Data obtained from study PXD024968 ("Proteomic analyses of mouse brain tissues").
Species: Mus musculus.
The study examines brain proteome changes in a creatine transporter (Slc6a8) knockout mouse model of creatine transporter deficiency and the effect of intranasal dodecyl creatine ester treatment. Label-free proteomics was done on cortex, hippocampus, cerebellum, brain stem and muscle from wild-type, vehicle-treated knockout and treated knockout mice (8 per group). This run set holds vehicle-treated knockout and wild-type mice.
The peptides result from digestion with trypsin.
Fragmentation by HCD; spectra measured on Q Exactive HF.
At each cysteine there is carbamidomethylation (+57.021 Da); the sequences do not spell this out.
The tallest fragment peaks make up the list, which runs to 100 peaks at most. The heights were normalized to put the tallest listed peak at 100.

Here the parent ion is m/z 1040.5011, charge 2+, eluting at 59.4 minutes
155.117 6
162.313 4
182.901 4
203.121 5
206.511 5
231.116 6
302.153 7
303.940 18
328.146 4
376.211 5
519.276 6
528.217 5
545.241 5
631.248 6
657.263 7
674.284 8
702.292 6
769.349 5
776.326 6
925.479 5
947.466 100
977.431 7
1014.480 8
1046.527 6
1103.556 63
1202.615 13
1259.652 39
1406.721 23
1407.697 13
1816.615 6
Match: VMAENEFGVGVPTETSDAVK
Probability: 0.99
Mods: none; Formula: C89H142N22O33S; Calculated monoisotopic mass: 2078.9830 Da; Mass error: +2.2 ppm; Share of listed intensity explained: 75%; Species: Mus musculus; Precursor neutral mass: 2078.988 Da
Peak assignments: 519.276 = y5, 947.466 = y9, 1046.527 = y10, 1103.556 = y11, 1202.615 = y12, 1259.652 = y13, 1406.721 = y14, 231.116 = b2, 302.153 = b3, 545.241 = b5, 674.284 = b6, 977.431 = b9, 528.217 = b5-NH3, 657.263 = b6-NH3, 203.121 = a2